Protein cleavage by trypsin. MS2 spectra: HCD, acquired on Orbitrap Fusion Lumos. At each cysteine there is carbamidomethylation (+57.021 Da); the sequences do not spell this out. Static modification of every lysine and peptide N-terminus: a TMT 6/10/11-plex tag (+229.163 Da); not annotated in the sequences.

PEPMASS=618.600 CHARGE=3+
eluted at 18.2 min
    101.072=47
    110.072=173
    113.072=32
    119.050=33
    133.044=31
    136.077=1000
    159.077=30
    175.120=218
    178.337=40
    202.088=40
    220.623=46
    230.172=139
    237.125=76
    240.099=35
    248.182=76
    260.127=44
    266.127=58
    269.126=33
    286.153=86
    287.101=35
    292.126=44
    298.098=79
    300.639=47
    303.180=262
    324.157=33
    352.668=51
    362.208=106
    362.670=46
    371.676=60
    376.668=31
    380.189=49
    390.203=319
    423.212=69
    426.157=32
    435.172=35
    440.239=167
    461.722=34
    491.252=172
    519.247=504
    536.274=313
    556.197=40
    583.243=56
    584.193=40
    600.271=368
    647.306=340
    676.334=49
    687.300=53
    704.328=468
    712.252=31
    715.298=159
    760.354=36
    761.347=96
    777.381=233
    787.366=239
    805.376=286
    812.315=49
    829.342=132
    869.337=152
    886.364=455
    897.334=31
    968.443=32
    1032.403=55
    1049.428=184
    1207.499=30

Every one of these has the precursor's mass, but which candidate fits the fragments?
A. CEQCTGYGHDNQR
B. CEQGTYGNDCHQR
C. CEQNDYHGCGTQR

Candidate B: CEQGTYGNDCHQR. Count the b and y ions that match: 6 for A, 17 for B and 7 for C.

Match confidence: 99%
Peaks accounted for:
m/z 136.077: immonium Y
m/z 519.247: b2+
m/z 704.328: b4+
m/z 886.364: y7+
m/z 600.271: y4+
m/z 647.306: b3+
m/z 390.203: b1+
m/z 805.376: b5+
m/z 303.180: y2+
m/z 787.366: b5-H2O+
m/z 777.381: a5+
m/z 175.120: y1+
m/z 1049.428: y8+
m/z 110.072: immonium H
m/z 491.252: a2+
m/z 440.239: y3+
m/z 715.298: y5+
m/z 869.337: y7-NH3+
m/z 230.172: whole tag
m/z 829.342: y6+
m/z 362.208: a1+
m/z 286.153: y2-NH3+
m/z 298.098: internal CH
m/z 423.212: y3-NH3+
m/z 266.127: internal HQ
m/z 583.243: y4-NH3+
m/z 1032.403: y8-NH3+
m/z 687.300: b4-NH3+
m/z 812.315: y6-NH3+
m/z 676.334: a4+
m/z 101.072: immonium Q
m/z 300.639: y4++
m/z 220.623: y3++
m/z 292.126: y4-NH3++
m/z 435.172: y7-NH3++
m/z 287.101: internal GND
m/z 968.443: b6+
m/z 426.157: internal CHQ
m/z 133.044: immonium C(cam)
m/z 1207.499: y10+
m/z 159.077: internal GT